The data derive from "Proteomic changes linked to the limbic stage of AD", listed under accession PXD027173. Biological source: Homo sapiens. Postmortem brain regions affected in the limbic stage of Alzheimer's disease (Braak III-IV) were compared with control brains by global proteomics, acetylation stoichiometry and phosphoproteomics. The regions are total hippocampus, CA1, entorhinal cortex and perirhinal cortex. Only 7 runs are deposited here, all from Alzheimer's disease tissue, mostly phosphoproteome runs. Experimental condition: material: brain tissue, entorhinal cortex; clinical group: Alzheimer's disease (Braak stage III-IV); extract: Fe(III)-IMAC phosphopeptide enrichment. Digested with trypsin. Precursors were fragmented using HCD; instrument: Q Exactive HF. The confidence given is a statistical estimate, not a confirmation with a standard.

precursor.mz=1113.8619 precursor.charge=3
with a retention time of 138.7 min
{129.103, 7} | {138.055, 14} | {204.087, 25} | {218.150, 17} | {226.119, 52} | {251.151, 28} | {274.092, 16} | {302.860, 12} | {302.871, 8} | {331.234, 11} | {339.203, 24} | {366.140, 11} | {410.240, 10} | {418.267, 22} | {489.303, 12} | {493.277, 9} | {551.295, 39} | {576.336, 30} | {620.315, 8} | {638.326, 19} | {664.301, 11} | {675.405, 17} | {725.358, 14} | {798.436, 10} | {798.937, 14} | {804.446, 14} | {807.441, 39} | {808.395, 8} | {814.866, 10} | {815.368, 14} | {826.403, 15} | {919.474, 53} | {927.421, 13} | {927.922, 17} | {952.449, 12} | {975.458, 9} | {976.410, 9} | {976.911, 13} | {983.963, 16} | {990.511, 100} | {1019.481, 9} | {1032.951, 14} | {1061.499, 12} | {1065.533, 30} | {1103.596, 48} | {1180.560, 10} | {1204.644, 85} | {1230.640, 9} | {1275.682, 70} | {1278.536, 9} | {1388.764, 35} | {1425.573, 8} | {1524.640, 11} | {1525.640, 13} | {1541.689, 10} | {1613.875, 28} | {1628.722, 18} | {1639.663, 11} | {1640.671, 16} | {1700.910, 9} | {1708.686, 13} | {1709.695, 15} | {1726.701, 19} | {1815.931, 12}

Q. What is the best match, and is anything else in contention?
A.
- HLSNVSSTGS(ph)IDM(ox)VDSPQLATLADEVSASLAK [95%]

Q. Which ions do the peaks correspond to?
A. {"y1-H2O+": 129.103, "y2+": 218.150, "int PQ": 226.119, "b2+": 251.151, "y3+": 331.234, "int PQL": 339.203, "int PQLA": 410.240, "y4+": 418.267, "y5+": 489.303, "b5+": 551.295, "y6+": 576.336, "b6-H2O+": 620.315, "b6+": 638.326, "b13-H3PO4++": 664.301, "y7+": 675.405, "b7+": 725.358, "y16-H2O++": 798.436, "y16-H2O++ iso1": 798.937, "y8+": 804.446, "y16++": 807.441, "b8-H2O+": 808.395, "b16-H3PO4++": 814.866, "b16-H3PO4++ iso1": 815.368, "b8+": 826.403, "y9+": 919.474, "b18-H3PO4++": 927.421, "b18-H3PO4++ iso1": 927.922, "b10-H3PO4+": 952.449, "b18++": 976.410, "b18++ iso1": 976.911, "b19-H3PO4++": 983.963, "y10+": 990.511, "b20-H3PO4++": 1019.481, "b19++": 1032.951, "b11-H3PO4+": 1065.533, "y11+": 1103.596, "b12-H3PO4+": 1180.560, "y12+": 1204.644, "y13+": 1275.682, "b12+": 1278.536, "y14+": 1388.764, "b13+": 1425.573, "b14+": 1524.640, "b14+ iso1": 1525.640, "b15-H3PO4+": 1541.689, "y16+": 1613.875, "b16-H3PO4+": 1628.722, "b15+": 1639.663, "b15+ iso1": 1640.671, "y17+": 1700.910, "b16-H2O+": 1708.686, "b16-H2O+ iso1": 1709.695, "b16+": 1726.701, "y18+": 1815.931}

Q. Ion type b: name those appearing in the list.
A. b2, b5, b6, b7, b8, b12, b13, b14, b15, b16, b18 and b19.

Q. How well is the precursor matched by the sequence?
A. With a calculated m/z of 1113.8602, the error comes to +1.5 ppm.